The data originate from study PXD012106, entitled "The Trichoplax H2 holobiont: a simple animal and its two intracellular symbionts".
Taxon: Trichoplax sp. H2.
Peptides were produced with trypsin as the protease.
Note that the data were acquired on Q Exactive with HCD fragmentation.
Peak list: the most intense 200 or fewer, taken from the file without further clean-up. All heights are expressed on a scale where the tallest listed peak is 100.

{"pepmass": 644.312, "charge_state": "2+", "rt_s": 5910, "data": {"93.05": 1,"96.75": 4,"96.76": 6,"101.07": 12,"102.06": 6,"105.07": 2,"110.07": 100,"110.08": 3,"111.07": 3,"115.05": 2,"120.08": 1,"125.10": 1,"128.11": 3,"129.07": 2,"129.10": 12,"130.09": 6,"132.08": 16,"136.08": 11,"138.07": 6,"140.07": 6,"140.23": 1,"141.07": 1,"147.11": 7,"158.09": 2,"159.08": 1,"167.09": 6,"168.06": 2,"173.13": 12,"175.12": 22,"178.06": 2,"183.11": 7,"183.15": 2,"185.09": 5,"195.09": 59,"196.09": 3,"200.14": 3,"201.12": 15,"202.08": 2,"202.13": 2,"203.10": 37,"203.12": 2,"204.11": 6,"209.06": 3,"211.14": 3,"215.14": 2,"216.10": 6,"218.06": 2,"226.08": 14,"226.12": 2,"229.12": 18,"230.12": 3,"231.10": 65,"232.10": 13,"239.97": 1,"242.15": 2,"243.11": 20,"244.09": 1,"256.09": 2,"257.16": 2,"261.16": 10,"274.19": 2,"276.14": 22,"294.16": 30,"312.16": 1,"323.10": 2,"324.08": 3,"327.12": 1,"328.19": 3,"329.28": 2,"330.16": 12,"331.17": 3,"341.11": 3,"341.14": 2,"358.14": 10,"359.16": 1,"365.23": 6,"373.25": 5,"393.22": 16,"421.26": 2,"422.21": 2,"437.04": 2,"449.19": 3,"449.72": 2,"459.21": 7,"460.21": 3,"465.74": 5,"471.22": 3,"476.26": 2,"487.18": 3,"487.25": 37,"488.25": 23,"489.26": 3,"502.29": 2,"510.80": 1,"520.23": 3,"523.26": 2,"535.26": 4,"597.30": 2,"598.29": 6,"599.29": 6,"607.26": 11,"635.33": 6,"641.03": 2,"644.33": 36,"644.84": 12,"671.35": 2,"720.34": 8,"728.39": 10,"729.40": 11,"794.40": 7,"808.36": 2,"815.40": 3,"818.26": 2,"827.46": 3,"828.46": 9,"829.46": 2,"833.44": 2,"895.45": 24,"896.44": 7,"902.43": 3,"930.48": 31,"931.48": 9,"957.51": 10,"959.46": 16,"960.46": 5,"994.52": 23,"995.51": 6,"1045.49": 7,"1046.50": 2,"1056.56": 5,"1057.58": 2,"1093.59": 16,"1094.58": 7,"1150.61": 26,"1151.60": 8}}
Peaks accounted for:
175.12	y1
449.19	y3
520.23	y4
607.26	y5
720.34	y6
833.44	y7
930.48	y8
465.74	y8 2+
1045.49	y9
523.26	y9 2+
243.11	b2
358.14	b3
158.09	y1-NH3
226.08	b2-NH3
341.11	b3-NH3
101.07	immonium Q
931.48	y8 isotope
1046.50	y9 isotope
Top candidate: NQDPLLSAC(cam)NR
Confidence: near certain
Alternatives: n/a
Molecular formula: C51H86N18O19S
Theoretical neutral mass: 1286.6037 Da
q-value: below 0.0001
Protein: Glucuronosyltransferase (TRIADDRAFT_57718, B3S081)
Protein positions: 98-108
Observed mass: 1286.609 Da
Residues whose order the peaks leave open: N1-Q2, C9-N10
Likely interfering peptide: TEVEVIQPENK (2+, m/z 643.34): y1 147.11, b2 231.10, y2 261.16, b3 330.16, b4 459.21, y4 487.25, y7 827.46